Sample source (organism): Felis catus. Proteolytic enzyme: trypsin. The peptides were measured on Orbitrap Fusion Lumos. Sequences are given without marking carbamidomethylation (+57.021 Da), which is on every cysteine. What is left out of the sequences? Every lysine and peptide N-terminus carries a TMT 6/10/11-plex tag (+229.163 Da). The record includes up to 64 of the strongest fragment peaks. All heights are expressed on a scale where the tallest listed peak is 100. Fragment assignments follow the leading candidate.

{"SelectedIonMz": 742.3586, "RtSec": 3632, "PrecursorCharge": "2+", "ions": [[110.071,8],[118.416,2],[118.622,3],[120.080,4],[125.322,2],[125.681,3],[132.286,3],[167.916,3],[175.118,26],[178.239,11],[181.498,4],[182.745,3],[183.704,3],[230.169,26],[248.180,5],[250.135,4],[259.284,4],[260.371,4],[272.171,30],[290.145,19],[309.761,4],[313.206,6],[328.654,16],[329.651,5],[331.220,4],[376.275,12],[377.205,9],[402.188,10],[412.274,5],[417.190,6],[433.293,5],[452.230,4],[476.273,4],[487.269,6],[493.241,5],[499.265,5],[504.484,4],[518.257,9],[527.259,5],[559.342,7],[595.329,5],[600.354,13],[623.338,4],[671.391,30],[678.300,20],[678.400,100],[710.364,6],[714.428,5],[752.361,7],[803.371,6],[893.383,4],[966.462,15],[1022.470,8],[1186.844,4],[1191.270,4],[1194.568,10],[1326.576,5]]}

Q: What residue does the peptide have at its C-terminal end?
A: Arginine (R)

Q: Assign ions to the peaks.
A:
* 175.12 = y1
* 230.17 = tag ion
* 290.15 = y2
* 331.22 = b1
* 518.26 = y4
* 595.33 = a3
* 752.36 = b4
* 966.46 = b6
* 1194.57 = b8

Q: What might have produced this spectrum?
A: TEYEVDLDDR
Probability: 0.98
Alternative assignments: nothing close

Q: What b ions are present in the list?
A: b1, b4, b6 and b8.